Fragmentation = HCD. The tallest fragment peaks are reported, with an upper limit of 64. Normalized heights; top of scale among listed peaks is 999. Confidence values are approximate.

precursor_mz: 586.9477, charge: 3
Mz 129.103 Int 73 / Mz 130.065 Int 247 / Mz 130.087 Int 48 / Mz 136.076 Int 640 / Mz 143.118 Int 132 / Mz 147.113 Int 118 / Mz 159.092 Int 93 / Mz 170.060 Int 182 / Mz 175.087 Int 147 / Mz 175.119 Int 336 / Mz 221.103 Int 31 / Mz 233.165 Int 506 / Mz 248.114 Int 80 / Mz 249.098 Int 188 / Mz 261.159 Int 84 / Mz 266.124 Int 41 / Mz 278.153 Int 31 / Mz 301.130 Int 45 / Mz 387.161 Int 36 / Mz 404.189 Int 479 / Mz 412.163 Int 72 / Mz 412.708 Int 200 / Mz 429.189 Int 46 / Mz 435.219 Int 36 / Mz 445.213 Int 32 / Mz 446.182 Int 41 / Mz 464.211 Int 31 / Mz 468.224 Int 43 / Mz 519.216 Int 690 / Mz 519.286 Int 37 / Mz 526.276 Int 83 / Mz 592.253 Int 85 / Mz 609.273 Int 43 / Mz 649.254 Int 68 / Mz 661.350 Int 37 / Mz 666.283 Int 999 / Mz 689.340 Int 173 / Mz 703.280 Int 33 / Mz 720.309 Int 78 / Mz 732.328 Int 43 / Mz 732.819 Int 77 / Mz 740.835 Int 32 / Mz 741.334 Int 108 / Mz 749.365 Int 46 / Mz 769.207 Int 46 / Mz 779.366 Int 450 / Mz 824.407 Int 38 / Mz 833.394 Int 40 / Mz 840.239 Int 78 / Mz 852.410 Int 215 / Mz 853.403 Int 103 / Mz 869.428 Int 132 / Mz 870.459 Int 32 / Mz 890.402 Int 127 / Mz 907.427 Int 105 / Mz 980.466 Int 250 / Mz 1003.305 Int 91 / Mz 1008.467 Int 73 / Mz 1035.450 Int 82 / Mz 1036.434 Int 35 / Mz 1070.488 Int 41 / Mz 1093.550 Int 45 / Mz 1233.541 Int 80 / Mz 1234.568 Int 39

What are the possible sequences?
  FIQHYYQLFDNDR (0.99)

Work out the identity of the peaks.
y1 at 175.119, y3 at 404.189, y4 at 519.216, y5 at 666.283, y6 at 779.366, y7 at 907.427, y8 at 1070.488, y9 at 1233.541, b2 at 261.159, b4 at 526.276, b5 at 689.340, b6 at 852.410, b7 at 980.466, b8 at 1093.550, y3-17 at 387.161, y5-17 at 649.254, y7-17 at 890.402, y7-18^2 at 445.213, y11-18^2 at 740.835, y11-17^2 at 741.334, a2 at 233.165, a5 at 661.350, a6 at 824.407, QH internal at 266.124, HY internal at 301.130, QHY internal at 429.189, QHYY internal at 592.253, immonium Y at 136.076

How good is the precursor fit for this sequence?
Referenced to the computed m/z of 586.9460, the error is +2.9 ppm.

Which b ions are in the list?
b2, b4, b5, b6, b7 and b8.

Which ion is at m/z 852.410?
That's b6 at m/z 852.410, in other words the first 6 residues (FIQHYY), charge 1+.